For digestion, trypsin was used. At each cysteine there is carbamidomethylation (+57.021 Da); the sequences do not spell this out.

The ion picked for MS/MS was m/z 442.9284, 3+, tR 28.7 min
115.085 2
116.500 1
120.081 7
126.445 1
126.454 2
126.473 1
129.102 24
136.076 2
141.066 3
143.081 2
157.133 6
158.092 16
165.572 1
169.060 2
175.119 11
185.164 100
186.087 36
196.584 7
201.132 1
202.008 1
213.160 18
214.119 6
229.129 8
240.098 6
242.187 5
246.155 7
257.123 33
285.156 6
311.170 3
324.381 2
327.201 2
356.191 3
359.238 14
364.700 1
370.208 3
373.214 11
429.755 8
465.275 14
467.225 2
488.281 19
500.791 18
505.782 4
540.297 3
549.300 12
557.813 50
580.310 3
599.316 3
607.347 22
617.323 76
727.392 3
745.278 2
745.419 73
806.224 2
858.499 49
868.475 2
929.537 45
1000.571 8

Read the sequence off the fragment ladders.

Precursor m/z 442.9284, charge 3+, neutral mass 1325.763 Da.

y ladder as read from the C-terminus, with water plus a proton (19.018) as the base:
y1 175.119: +156.101 = R
y2 246.155: +71.036 = A
y3 359.238: +113.083 = L/I
y4 488.281: +129.043 = E
y5 617.323: +129.042 = E
y6 745.419: +128.096 = K
y7 858.499: +113.080 = L/I
y8 929.537: +71.038 = A
y9 1000.571: +71.034 = A
Taking the last y ion from MH+ leaves 326.20 = a stretch that the mass alone does not identify

b ions: N-terminus first, starting mass one proton (1.007):
b2 213.160: +212.153 = a gap (could be L/I + V, in either order)
b3 327.201: +114.041 = N

The steps fix (212.153 Da)NAALKEELAR, where a mass stands for residues that they leave open. L = Leu or Ile.

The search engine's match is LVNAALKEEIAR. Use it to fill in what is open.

The gap of 212.153 is LV, calculated 212.152.
The peptide's calculated mass is 1325.767 Da.

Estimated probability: 99%
Peak assignments: int. AA-CO 115.085, int. AA 143.081, y1-NH3 158.092, y1 175.119, a2 185.164, int. NA 186.087, b2 213.160, int. VN 214.119, y2-NH3 229.129, int. LK 242.187, y2 246.155, int. NAA 257.123, int. VNA 285.156, b3 327.201, int. VNAA 356.191, y3 359.238, y6-NH3(2+) 364.700, int. NAAL 370.208, y6(2+) 373.214, y7(2+) 429.755, y8(2+) 465.275, y4 488.281, y9(2+) 500.791, y10-NH3(2+) 549.300, y10(2+) 557.813, y5-H2O 599.316, y11(2+) 607.347, y5 617.323, y6 745.419, y7 858.499, y8 929.537, y9 1000.571